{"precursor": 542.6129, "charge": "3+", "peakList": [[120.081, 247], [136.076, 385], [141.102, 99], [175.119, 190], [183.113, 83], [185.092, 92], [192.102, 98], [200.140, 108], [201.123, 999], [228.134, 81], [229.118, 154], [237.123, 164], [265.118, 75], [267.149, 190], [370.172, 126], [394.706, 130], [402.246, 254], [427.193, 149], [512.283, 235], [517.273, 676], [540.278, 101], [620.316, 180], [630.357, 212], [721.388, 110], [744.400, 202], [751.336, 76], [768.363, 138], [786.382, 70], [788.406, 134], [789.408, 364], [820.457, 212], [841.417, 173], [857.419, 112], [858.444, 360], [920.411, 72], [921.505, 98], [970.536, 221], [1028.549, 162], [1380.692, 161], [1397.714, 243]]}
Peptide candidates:
1) TRMHGLNDALDNLR | 90%
Chemical formula: C66H112N24O22S | Calculated mass: 1624.8104 Da | Bond coverage: 4 of 13 | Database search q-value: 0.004 | Measured neutral mass: 1624.817 Da | Order not fixed by the main ion series: T1-A9, N12-L13
Matched peaks: y1 175.119; y3 402.246; y4 517.273; y5 630.357

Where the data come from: Source organism: Homo sapiens. Peptides were generated by digestion with trypsin. Spectrometer: Q Exactive HF. Multiply charged fragments may be listed at their singly charged m/z, since the data were charge-deconvoluted.